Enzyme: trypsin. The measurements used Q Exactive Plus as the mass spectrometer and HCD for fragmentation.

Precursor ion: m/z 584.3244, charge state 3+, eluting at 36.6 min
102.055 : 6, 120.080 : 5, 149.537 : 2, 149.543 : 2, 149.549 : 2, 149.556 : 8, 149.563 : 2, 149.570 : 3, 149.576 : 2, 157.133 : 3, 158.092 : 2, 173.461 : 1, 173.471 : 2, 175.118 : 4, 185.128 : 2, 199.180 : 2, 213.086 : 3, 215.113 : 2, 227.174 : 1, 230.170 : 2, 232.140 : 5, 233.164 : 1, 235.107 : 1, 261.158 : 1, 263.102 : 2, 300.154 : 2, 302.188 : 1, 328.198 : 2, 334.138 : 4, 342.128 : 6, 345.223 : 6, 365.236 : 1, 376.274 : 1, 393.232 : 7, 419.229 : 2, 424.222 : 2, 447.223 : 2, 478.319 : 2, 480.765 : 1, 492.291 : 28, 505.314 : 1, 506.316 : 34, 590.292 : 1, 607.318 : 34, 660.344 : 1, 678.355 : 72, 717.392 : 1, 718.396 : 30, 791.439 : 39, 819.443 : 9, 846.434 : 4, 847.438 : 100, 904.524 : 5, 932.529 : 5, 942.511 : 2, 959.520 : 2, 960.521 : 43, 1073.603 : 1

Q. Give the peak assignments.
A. y1 175.118 | y2 232.140 | y3 345.223 | y4 492.291 | y5 607.318 | y6 678.355 | y7 791.439 | y8 904.524 | b1 393.232 | b2 506.316 | b4 718.396 | b5 847.438 | b6 960.521 | b7 1073.603 | y1-17 158.092 | y2-17 215.113 | y3-17 328.198 | y5-17 590.292 | y6-18 660.344 | b6-18 942.511 | a1 365.236 | a2 478.319 | a5 819.443 | a6 932.529 | int. LA-28 157.133 | int. LA 185.128 | int. LL-28 199.180 | int. PD 213.086 | int. LL 227.174 | int. FI-28 233.164 | int. DF-28 235.107 | int. FI 261.158 | int. DF 263.102 | int. LAD 300.154 | int. ADF 334.138 | int. PDE 342.128 | int. LADF 447.223 | Imm-E 102.055 | Imm-F 120.080 | tag ion 230.170

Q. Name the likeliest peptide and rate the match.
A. (tmt)-YLPDELLADFIGR [near certain]

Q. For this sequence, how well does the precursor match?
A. Calculation gives m/z 584.3241, hence an error of +0.5 ppm.

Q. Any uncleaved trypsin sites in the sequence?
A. No missed cleavages.